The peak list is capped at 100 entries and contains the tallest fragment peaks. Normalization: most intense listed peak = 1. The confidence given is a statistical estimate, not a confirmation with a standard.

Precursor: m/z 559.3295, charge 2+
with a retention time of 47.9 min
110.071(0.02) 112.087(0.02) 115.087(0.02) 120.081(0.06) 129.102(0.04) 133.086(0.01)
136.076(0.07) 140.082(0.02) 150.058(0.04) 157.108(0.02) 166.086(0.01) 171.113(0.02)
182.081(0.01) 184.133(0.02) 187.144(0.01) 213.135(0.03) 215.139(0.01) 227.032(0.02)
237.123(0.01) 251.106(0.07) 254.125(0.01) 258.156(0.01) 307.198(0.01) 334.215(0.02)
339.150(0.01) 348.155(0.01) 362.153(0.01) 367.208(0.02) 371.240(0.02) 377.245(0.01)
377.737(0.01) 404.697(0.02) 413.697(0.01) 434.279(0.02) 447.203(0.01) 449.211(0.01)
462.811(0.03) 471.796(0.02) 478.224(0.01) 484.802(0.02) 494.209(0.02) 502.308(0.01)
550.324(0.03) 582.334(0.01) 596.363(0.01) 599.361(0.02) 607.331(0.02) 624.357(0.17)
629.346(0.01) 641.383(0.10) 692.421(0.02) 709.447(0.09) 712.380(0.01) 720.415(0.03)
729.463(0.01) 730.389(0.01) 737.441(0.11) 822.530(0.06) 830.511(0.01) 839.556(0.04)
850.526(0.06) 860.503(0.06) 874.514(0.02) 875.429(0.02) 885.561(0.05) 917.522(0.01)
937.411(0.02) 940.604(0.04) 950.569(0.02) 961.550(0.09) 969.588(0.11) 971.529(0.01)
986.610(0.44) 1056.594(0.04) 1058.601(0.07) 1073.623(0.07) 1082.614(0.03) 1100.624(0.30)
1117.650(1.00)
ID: RTLNRILTM [0.99]
PTMs: none
Theoretical neutral mass: 1116.6437 Da
Intensity explained: 45%
Backbone bonds with an ion: 7 of 8
Taxon: Homo sapiens
Order not fixed by the main ion series: N4-R5
Fragment matches: [(1117.650, "p"), (624.357, "b(5)-NH3"), (737.441, "b(6)-NH3"), (641.383, "b(5)"), (961.550, "y(8)"), (251.106, "y(2)"), (860.503, "y(7)"), (850.526, "b(7)-NH3"), (150.058, "y(1)"), (550.324, "p-H2O^2"), (112.087, "immonium R-NH3"), (371.240, "b(3)"), (434.279, "b(7)^2"), (484.802, "b(8)^2"), (377.737, "b(6)^2"), (258.156, "b(2)"), (730.389, "y(6)-NH3")]

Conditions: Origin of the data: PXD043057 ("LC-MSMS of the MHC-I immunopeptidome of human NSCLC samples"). Sample: Homo sapiens. Frozen tumor tissue homogenized in CHAPS lysis buffer; MHC I complexes immunoprecipitated with W6/32 antibody beads, acid-eluted, peptides desalted on C18 stage tips; label-free nanoLC-MS/MS (C18, positive mode) on Q Exactive HF or Orbitrap Exploris 480. Experimental condition: material: lung tumor tissue; clinical group: non-small cell lung carcinoma; extract: MHC class I immunoprecipitation (W6/32), eluted peptides. Undigested sample; no protease applied.